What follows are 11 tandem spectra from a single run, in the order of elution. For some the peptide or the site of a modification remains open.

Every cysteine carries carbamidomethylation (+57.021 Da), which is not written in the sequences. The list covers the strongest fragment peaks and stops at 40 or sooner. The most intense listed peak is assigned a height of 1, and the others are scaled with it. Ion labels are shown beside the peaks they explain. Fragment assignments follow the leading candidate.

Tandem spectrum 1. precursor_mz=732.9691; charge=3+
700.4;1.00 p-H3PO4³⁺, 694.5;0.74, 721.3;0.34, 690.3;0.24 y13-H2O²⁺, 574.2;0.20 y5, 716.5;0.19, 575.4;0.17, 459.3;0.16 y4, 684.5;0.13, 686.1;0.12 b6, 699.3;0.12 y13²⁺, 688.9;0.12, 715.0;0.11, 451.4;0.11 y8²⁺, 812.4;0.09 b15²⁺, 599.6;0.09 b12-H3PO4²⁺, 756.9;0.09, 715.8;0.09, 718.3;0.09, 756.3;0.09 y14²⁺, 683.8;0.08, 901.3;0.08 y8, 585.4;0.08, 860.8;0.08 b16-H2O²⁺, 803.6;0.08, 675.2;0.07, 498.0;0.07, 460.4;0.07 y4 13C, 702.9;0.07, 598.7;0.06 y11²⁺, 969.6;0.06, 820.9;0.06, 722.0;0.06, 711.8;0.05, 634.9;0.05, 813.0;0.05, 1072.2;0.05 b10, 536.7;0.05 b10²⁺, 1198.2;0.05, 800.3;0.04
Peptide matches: {"LQEEGENSNAGS[+79.9663]PTEDPSQK": "very likely"}
Calculated mass: 2195.8856 Da; Error: -0.1 ppm; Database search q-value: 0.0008; Observed mass: 2195.885 Da; Order taken from the database: L1-E6, S8-N9, G11-S12, P13-E15, P17-K20

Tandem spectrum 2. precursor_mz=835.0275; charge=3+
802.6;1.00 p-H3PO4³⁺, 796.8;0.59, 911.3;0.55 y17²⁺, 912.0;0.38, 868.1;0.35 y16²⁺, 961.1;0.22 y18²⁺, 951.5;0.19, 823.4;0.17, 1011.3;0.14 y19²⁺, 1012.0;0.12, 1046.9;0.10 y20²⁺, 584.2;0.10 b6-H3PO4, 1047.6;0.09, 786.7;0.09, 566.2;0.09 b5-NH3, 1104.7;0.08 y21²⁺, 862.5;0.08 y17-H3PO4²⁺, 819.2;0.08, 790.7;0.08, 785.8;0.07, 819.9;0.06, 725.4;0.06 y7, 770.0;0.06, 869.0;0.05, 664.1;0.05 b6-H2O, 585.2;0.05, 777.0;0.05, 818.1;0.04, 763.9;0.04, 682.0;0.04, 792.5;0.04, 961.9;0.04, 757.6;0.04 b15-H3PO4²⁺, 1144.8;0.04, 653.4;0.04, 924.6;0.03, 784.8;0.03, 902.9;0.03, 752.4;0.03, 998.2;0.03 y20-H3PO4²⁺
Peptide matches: {"S[+79.9663]QDATVSPGSEQSEKS[+79.9663]PGPIVSR": "likely", "S[+79.9663]QDATVSPGSEQSEKSPGPIVS[+79.9663]R": "long shot", "S[+79.9663]QDATVSPGSEQS[+79.9663]EKSPGPIVSR": "long shot", "S[+79.9663]QDATVSPGS[+79.9663]EQSEKSPGPIVSR": "long shot"}
Observed mass: 2502.061 Da

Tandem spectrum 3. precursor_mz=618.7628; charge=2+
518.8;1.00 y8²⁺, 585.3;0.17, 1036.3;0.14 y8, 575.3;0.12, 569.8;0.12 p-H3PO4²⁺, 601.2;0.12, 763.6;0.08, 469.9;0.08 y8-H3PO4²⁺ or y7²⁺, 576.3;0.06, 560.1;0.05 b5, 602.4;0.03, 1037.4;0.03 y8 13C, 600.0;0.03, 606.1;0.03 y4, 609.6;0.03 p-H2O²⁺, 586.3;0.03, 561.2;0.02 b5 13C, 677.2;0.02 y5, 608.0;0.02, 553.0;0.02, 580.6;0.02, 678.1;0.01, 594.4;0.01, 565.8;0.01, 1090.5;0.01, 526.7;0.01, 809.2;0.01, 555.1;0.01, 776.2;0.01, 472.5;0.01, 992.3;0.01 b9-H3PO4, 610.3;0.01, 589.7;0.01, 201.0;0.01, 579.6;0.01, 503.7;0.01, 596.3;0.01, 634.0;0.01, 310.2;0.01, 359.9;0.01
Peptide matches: {"AEPYVAS[+79.9663]EYK": "near certain"}
Calculated mass: 1235.5111 Da; Error: -0.1 ppm; Observed mass: 1235.511 Da; Order taken from the database: A1-E2, P3-V5, S7-K10

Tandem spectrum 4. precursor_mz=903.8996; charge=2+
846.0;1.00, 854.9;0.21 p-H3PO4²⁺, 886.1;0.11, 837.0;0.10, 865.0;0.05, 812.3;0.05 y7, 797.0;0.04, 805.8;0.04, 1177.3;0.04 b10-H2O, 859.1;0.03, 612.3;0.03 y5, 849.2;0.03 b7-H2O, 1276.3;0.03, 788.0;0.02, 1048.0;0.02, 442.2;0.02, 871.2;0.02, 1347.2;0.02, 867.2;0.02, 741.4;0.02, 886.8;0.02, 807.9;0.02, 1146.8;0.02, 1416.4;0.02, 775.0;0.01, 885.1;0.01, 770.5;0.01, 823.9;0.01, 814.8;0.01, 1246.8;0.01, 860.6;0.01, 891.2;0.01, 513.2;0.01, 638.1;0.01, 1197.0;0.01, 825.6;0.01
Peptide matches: {"EVQTS[+79.9663]ELKAEVAS[+79.9663]QK": "toss-up", "EVQT[+79.9663]SELKAEVAS[+79.9663]QK": "long shot"}
Observed mass: 1805.785 Da

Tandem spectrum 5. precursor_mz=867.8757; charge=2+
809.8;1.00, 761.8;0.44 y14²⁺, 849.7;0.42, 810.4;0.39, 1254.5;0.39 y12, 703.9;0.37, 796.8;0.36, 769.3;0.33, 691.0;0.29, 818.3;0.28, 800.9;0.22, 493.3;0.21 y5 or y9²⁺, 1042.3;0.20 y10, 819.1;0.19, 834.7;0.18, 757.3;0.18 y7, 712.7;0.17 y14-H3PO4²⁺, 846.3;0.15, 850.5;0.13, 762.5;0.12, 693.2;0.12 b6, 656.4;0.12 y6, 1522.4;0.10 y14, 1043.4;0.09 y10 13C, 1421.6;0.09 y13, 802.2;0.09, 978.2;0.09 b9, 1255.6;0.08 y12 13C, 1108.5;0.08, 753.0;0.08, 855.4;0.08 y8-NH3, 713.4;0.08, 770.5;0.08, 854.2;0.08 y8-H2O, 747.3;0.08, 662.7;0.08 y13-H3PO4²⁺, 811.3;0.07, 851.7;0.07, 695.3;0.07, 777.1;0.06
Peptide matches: {"IVTS[+79.9663]PDGLDTYSSGDK": "very likely"}
Calculated mass: 1733.7397 Da; Error: -1.6 ppm; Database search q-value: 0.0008; Observed mass: 1733.737 Da; Order taken from the database: I1-V2, P5-D6, G7-D9, Y11-K16

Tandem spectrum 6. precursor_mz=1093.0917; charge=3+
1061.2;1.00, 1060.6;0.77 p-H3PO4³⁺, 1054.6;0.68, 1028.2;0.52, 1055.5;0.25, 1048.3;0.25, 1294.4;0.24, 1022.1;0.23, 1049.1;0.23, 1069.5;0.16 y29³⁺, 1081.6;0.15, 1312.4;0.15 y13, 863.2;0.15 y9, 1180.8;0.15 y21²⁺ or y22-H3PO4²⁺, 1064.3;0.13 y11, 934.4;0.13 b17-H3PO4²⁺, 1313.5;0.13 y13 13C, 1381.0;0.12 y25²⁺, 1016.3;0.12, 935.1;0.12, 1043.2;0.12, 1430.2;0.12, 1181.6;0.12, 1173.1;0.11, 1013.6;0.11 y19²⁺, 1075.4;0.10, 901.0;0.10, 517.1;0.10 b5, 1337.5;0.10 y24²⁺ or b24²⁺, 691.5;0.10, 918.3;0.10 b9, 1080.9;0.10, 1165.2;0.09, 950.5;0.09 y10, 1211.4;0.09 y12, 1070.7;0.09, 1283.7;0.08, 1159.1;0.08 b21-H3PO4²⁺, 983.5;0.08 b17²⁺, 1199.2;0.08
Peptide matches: {"AGWSDSSQVS[+79.9663]S[+79.9663]PERDSETFNSGDSGLGDSR": "likely"}
Observed mass: 3276.253 Da

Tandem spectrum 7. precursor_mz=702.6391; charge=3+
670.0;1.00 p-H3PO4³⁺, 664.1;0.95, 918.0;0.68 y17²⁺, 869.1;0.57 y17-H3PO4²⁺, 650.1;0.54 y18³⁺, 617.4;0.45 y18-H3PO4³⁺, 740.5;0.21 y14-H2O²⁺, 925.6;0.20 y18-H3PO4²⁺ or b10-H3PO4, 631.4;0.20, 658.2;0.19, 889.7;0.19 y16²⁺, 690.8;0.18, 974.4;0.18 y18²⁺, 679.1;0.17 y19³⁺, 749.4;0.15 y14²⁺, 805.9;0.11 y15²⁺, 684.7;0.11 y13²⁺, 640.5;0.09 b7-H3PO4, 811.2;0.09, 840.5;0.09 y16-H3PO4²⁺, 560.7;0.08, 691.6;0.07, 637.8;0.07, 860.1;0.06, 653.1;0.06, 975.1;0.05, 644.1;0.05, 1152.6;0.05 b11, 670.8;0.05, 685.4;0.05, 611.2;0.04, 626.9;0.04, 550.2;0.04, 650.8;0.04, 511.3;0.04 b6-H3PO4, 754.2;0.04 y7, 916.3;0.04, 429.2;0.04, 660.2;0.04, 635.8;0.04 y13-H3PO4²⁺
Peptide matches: {"ASLGS[+79.9663]LEGEVEAEASS[+79.9663]PKGK": "likely", "ASLGS[+79.9663]LEGEVEAEAS[+79.9663]SPKGK": "long shot"}
Observed mass: 2104.895 Da

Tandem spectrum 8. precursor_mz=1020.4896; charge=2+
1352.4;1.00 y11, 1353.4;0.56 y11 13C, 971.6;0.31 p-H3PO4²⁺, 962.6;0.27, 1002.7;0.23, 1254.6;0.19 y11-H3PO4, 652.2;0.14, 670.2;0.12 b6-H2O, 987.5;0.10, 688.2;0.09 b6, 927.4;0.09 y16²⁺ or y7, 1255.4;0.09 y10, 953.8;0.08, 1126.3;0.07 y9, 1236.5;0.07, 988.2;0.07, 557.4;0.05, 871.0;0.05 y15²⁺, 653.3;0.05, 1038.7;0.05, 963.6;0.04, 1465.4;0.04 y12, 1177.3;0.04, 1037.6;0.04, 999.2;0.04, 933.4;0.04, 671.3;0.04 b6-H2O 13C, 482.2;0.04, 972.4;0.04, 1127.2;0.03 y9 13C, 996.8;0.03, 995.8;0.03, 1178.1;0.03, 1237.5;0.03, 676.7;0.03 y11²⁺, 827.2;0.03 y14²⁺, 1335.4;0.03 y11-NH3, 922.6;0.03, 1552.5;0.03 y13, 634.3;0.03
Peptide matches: {"WLSTSIPEAQWQS[+79.9663]SLAR": "toss-up", "WLSTSIPEAQWQSS[+79.9663]LAR": "toss-up"}
Observed mass: 2038.965 Da

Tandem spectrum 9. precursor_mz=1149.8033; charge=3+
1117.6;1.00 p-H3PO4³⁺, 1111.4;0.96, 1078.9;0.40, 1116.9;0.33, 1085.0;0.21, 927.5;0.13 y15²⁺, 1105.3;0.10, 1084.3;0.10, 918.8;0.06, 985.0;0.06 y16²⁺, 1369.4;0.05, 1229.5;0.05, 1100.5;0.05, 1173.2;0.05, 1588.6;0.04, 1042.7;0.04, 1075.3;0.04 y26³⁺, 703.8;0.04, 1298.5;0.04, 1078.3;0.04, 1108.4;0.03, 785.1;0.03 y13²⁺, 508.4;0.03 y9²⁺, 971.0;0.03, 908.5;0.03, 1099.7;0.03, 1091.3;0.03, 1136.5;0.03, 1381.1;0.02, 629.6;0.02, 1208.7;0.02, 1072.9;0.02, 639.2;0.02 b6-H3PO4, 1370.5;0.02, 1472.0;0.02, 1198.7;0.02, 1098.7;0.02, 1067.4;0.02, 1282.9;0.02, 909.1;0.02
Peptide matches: {"[-17.0265]-QLS[+79.9663]ESESS[+79.9663]LEMDDERYFNEMSAQGLRPR": "long shot", "[-17.0265]-QLS[+79.9663]ESES[+79.9663]SLEMDDERYFNEMSAQGLRPR": "long shot", "[-17.0265]-QLSES[+79.9663]ESS[+79.9663]LEMDDERYFNEMSAQGLRPR": "long shot", "[-17.0265]-QLSESES[+79.9663]S[+79.9663]LEMDDERYFNEMSAQGLRPR": "long shot"}
Observed mass: 3446.388 Da

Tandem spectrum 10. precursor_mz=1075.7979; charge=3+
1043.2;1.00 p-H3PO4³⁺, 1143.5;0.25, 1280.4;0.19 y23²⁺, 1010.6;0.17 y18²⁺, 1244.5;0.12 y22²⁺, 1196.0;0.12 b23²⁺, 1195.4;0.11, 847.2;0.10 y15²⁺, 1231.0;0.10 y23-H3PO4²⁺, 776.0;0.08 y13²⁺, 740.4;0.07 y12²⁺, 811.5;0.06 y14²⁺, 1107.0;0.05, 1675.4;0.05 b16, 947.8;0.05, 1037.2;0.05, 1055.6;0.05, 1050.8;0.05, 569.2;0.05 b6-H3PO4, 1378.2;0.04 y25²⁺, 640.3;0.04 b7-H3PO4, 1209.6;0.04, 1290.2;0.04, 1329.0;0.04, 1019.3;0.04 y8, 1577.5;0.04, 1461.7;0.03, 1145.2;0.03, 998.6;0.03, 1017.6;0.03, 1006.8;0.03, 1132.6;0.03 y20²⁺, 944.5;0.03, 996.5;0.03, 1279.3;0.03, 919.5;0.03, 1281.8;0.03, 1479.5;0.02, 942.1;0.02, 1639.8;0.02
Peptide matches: {"STDS[+79.9663]PVAGS[+79.9663]EDDLVAAAPLLHSPEWSEER": "likely", "ST[+79.9663]DSPVAGS[+79.9663]EDDLVAAAPLLHSPEWSEER": "long shot", "S[+79.9663]TDSPVAGS[+79.9663]EDDLVAAAPLLHSPEWSEER": "long shot"}
Observed mass: 3224.372 Da

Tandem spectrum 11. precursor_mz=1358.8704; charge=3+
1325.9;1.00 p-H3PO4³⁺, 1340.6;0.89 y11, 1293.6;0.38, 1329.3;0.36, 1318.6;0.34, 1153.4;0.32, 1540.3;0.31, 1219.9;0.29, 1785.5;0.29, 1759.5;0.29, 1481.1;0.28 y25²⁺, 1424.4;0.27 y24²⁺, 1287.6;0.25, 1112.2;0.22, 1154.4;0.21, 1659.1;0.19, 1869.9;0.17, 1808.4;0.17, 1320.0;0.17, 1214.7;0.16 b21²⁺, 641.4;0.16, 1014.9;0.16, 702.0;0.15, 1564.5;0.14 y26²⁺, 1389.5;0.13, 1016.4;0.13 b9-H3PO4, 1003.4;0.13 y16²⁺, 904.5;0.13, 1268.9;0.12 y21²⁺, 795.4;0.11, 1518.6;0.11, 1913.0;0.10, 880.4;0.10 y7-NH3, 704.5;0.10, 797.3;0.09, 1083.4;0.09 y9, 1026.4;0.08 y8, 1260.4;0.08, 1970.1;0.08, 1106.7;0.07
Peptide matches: {"SKQDPYIDS[+79.9663]LS[+79.9663]GSEDEASNPFCFWAGENTNDMFR": "long shot", "S[+79.9663]KQDPYIDSLS[+79.9663]GSEDEASNPFCFWAGENTNDMFR": "long shot", "SKQDPYIDS[+79.9663]LSGS[+79.9663]EDEASNPFCFWAGENTNDMFR": "long shot", "S[+79.9663]KQDPYIDSLSGS[+79.9663]EDEASNPFCFWAGENTNDMFR": "long shot"}
Observed mass: 4073.589 Da

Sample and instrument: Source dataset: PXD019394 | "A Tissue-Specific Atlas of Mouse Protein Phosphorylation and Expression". Sample species: Mus musculus. Recorded for this sample: run type: fraction series; material: testis; extract: phosphopeptides, SCX-IMAC enrichment; fraction: 4. enzyme=trypsin. Fragmentation: CID; instrument: LTQ Orbitrap. Low-resolution MS/MS; allow 0.5 m/z on fragment masses.